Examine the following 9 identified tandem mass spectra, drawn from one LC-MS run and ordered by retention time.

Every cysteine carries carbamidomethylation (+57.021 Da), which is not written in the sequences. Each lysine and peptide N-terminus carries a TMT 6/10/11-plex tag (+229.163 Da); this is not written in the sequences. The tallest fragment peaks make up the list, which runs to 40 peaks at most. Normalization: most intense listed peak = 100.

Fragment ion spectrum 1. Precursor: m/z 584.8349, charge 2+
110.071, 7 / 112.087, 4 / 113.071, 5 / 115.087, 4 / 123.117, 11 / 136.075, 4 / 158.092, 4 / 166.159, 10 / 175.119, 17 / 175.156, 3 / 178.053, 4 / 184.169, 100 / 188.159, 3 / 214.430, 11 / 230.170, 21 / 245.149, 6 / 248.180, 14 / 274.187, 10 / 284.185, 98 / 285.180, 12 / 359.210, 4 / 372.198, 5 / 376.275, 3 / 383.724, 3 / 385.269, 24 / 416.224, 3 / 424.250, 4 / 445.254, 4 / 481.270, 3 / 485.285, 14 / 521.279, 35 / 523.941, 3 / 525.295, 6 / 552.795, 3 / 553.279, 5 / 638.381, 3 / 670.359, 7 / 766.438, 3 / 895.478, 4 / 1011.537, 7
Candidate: GHTIQEVR
Certainty: high
Also possible: none
Modified residues: only the fixed ones; Formula: C47[13C]4H86N15[15N]O15; Precursor mass error: -0.9 ppm; Intensity explained: 18%; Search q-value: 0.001
Labelled peaks:
- y1, 175.119
- y2, 274.187
- b2, 424.250
- b3, 525.295
- b4, 638.381
- b5, 766.438
- b5 2+, 383.724
- b6, 895.478
- y1-NH3, 158.092
- imm. H, 110.071
- imm. R-NH3, 112.087
- cleaved tag, 230.170

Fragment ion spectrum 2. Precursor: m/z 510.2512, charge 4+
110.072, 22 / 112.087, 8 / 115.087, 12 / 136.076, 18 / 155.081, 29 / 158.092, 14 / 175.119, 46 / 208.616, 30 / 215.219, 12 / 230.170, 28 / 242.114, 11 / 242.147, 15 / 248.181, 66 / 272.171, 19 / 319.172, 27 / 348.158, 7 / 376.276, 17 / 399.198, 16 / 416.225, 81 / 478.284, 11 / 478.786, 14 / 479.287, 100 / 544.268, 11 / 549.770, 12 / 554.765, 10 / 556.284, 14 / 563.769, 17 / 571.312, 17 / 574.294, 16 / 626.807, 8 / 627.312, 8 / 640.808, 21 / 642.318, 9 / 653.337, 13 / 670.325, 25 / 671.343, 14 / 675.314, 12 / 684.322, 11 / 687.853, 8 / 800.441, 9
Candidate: SGDRSGYSSPGSPGTPGSR
Certainty: high
Also possible: none
Modified residues: only the fixed ones; Formula: C80[13C]4H133N26[15N]O32; Precursor mass error: +2.1 ppm; Intensity explained: 52%; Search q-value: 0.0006; Protein match: Microtubule-associated protein tau (MAPT, P10636)
Labelled peaks:
- y1, 175.119
- y3, 319.172
- y4, 416.225
- y4 2+, 208.616
- y6, 574.294
- y7, 671.343
- b9 2+, 563.769
- b11 2+, 640.808
- b12 2+, 684.322
- y1-NH3, 158.092
- y4-NH3, 399.198
- y6-H2O, 556.284
- y7-H2O, 653.337
- b9-H2O 2+, 554.765
- b12-H2O 2+, 675.314
- internal PG, 155.081
- internal SPG, 242.114
- imm. R-NH3, 112.087
- imm. Y, 136.076
- cleaved tag, 230.170

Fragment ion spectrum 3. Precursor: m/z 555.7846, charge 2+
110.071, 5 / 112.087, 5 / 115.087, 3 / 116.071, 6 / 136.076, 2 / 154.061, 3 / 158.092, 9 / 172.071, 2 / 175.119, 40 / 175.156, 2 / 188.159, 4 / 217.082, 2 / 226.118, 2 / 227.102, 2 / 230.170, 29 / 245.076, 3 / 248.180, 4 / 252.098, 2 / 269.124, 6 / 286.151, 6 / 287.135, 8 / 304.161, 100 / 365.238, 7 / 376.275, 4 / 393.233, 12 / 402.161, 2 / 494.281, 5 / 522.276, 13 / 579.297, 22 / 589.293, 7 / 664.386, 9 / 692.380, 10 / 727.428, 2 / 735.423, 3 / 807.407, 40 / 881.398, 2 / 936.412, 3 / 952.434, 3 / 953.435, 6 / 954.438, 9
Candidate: YEGIDER
Certainty: very high
Also possible: none
Modified residues: only the fixed ones; Formula: C45[13C]4H76N11[15N]O17; Precursor mass error: -0.9 ppm; Intensity explained: 82%; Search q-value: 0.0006
Labelled peaks:
- y1, 175.119
- y2, 304.161
- y5, 589.293
- b1, 393.233
- b2, 522.276
- b3, 579.297
- b4, 692.380
- b5, 807.407
- y1-NH3, 158.092
- y2-H2O, 286.151
- y2-NH3, 287.135
- y3-NH3, 402.161
- a1, 365.238
- a2, 494.281
- a4, 664.386
- internal DE-CO, 217.082
- internal DE, 245.076
- imm. R-NH3, 112.087
- imm. Y, 136.076
- cleaved tag, 230.170

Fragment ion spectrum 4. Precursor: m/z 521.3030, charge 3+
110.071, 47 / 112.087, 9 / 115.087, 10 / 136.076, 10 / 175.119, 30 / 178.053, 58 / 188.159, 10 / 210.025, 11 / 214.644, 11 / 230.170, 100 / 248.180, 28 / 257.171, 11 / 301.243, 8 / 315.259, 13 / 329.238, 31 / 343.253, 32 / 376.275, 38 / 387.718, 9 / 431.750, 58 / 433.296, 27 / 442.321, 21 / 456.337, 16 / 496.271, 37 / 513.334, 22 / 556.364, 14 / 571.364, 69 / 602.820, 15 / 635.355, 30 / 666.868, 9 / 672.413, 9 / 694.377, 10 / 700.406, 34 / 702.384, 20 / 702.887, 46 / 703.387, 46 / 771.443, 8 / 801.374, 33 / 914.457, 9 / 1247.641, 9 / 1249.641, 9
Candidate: LIDEARDSGK
Certainty: very high
Also possible: none
Modified residues: only the fixed ones; Formula: C61[13C]8H118N16[15N]2O22; Precursor mass error: -0.3 ppm; Intensity explained: 48%; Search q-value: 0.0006
Labelled peaks:
- y1, 376.275
- y2, 433.296
- y4, 635.355
- y6 2+, 431.750
- y7 2+, 496.271
- b1, 343.253
- b2, 456.337
- b3, 571.364
- b4, 700.406
- b5, 771.443
- y5-NH3 2+, 387.718
- a1, 315.259
- a4, 672.413
- imm. R-NH3, 112.087
- cleaved tag, 230.170

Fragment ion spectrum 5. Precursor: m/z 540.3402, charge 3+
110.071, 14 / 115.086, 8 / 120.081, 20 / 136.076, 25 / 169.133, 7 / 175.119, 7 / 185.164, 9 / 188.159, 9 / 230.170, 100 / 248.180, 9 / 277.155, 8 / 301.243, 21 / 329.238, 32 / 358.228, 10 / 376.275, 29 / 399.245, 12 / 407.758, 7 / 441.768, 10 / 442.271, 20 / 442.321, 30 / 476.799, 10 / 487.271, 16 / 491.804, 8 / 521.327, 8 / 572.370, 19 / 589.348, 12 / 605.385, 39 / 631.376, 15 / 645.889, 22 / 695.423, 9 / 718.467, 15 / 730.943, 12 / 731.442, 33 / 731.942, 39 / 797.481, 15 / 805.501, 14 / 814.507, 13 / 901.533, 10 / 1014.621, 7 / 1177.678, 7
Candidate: VIYLSPQGRK
Certainty: very high
Also possible: none
Modified residues: only the fixed ones; Formula: C69[13C]8H129N17[15N]2O18; Precursor mass error: +1.0 ppm; Intensity explained: 64%; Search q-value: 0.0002
Labelled peaks:
- y1, 376.275
- y5, 814.507
- y5 2+, 407.758
- y6, 901.533
- y7, 1014.621
- y8, 1177.678
- y8 2+, 589.348
- y9 2+, 645.889
- b1, 329.238
- b2, 442.321
- b3, 605.385
- b4, 718.467
- b5, 805.501
- y3-NH3, 572.370
- y5-NH3, 797.481
- y5-NH3 2+, 399.245
- y6-H2O 2+, 442.271
- a1, 301.243
- internal IY, 277.155
- imm. Y, 136.076
- cleaved tag, 230.170

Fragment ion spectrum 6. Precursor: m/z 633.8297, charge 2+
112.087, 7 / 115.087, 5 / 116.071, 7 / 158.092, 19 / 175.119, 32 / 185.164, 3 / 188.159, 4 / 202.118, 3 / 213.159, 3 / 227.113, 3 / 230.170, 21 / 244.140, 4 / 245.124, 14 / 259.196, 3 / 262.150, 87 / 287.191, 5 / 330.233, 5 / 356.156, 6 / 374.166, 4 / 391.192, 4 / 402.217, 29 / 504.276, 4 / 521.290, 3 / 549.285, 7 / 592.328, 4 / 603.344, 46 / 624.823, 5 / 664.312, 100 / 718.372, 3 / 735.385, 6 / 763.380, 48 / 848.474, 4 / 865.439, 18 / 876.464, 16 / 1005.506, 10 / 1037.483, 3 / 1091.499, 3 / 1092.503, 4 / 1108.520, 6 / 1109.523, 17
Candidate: GDFDVIESR
Certainty: very high
Also possible: none
Modified residues: only the fixed ones; Formula: C52[13C]4H88N13[15N]O19; Precursor mass error: -0.5 ppm; Intensity explained: 88%; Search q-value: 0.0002
Labelled peaks:
- y1, 175.119
- y2, 262.150
- y3, 391.192
- y4, 504.276
- y5, 603.344
- y6, 718.372
- y7, 865.439
- b1, 287.191
- b2, 402.217
- b3, 549.285
- b4, 664.312
- b5, 763.380
- b6, 876.464
- b7, 1005.506
- y1-NH3, 158.092
- y2-H2O, 244.140
- y2-NH3, 245.124
- y3-NH3, 374.166
- a1, 259.196
- a3, 521.290
- a5, 735.385
- a6, 848.474
- precursor-H2O 2+, 624.823
- internal VI-CO, 185.164
- internal VI, 213.159
- imm. R-NH3, 112.087
- cleaved tag, 230.170

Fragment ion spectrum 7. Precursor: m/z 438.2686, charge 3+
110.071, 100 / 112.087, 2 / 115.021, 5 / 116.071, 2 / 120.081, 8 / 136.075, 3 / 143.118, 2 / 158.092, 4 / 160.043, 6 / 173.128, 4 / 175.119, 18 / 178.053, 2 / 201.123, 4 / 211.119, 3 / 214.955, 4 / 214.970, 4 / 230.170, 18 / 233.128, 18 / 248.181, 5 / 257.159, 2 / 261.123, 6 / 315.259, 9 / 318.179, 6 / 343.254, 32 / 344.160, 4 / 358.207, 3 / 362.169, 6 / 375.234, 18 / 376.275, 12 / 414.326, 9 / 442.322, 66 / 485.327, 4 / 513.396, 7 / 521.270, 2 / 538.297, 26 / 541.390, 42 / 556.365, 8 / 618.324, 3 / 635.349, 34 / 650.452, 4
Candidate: LVVHPYTVR
Certainty: very high
Also possible: none
Modified residues: only the fixed ones; Formula: C59[13C]4H102N15[15N]O14; Precursor mass error: -2.0 ppm; Intensity explained: 86%; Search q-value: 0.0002
Labelled peaks:
- y1, 175.119
- y3, 375.234
- y4, 538.297
- y5, 635.349
- y5 2+, 318.179
- b1, 343.254
- b2, 442.322
- b3, 541.390
- y1-NH3, 158.092
- y2-NH3, 257.159
- y3-NH3, 358.207
- y4-NH3, 521.270
- y5-NH3, 618.324
- a1, 315.259
- a2, 414.326
- a3, 513.396
- internal TV-CO, 173.128
- internal TV, 201.123
- internal PY-CO, 233.128
- internal PY, 261.123
- internal PYT-H2O, 344.160
- internal PYT, 362.169
- imm. H, 110.071
- imm. R-NH3, 112.087
- imm. Y, 136.075
- cleaved tag, 230.170

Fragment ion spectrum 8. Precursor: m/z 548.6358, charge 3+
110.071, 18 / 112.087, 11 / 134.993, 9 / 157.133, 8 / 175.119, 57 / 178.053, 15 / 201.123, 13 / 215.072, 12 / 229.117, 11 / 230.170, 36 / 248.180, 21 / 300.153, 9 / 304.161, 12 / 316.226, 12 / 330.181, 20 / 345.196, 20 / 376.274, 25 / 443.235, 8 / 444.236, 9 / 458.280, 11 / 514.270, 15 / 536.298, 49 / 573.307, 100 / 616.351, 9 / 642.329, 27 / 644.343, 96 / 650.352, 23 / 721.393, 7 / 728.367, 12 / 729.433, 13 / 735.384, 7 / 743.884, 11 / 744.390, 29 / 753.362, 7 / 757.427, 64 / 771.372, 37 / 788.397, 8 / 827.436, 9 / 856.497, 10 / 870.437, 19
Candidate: DIDALVEQARER
Certainty: very high
Also possible: none
Modified residues: only the fixed ones; Formula: C66[13C]4H119N20[15N]O24; Precursor mass error: +0.9 ppm; Intensity explained: 78%; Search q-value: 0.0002
Labelled peaks:
- y1, 175.119
- y2, 304.161
- y5 2+, 330.181
- y6, 788.397
- y7 2+, 444.236
- y9 2+, 536.298
- y11 2+, 650.352
- b1, 345.196
- b2, 458.280
- b3, 573.307
- b4, 644.343
- b5, 757.427
- b6, 856.497
- b11 2+, 735.384
- y3-NH3, 443.235
- y4-NH3, 514.270
- y5-NH3, 642.329
- y6-NH3, 771.372
- y7-NH3, 870.437
- a4, 616.351
- a5, 729.433
- internal ID-CO, 201.123
- internal ID, 229.117
- internal IDA, 300.153
- imm. R-NH3, 112.087
- cleaved tag, 230.170

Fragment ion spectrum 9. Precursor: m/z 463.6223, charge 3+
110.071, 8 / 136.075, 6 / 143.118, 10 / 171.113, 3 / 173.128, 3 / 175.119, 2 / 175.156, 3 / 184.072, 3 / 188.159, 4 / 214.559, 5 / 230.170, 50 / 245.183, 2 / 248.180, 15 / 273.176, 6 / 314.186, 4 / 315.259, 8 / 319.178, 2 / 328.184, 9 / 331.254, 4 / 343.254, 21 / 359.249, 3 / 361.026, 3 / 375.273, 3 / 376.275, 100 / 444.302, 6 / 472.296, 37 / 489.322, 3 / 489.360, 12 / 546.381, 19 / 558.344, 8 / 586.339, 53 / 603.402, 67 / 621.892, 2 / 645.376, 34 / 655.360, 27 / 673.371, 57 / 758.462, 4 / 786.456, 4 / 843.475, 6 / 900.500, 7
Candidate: LENSLGGIK
Certainty: very high
Also possible: none
Modified residues: only the fixed ones; Formula: C56[13C]8H111N13[15N]2O18; Precursor mass error: +0.7 ppm; Intensity explained: 87%; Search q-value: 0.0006
Labelled peaks:
- y1, 376.275
- y2, 489.360
- y2 2+, 245.183
- y3, 546.381
- y4, 603.402
- b1, 343.254
- b2, 472.296
- b3, 586.339
- b4, 673.371
- b5, 786.456
- b6, 843.475
- b7, 900.500
- y1-NH3, 359.249
- b4-H2O, 655.360
- a1, 315.259
- a2, 444.302
- a3, 558.344
- a4, 645.376
- a5, 758.462
- internal LG-CO, 143.118
- internal LG, 171.113
- cleaved tag, 230.170

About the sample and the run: Proteins were digested with trypsin.